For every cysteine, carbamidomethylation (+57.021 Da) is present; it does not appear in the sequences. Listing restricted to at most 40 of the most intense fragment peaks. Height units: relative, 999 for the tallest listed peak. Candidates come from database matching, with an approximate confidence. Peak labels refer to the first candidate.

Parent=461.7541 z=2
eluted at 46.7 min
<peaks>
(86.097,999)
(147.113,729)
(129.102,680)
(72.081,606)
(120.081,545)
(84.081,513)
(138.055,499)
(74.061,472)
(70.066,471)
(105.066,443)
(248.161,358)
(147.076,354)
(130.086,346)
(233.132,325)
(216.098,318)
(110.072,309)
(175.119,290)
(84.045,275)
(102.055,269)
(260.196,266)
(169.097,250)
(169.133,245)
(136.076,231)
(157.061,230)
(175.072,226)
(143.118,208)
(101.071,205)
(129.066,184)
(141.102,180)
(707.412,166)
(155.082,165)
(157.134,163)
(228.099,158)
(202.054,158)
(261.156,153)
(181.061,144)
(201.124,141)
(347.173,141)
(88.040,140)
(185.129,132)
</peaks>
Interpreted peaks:
- y1 +K, 147.113
- y2 +T, 248.161
- y6, 707.412
- b2 +SQ, 216.098
- y1-H2O, 129.102
- y1-NH3, 130.086
- internal FQA, 347.173
- imm. T, 74.061
- imm. Q-NH3, 84.045
- imm. K-NH3, 84.081
- imm. L/I, 86.097
- imm. Q, 101.071
- imm. F, 120.081
Match: SQFQALTK
Conf.: about even
Observed mass: 921.494 Da

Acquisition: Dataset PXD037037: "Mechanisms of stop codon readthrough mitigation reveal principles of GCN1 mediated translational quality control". Species in the dataset: Caenorhabditis elegans and Homo sapiens. Digestion enzyme: trypsin. Fragmentation was carried out by HCD, with Q Exactive HF as the instrument.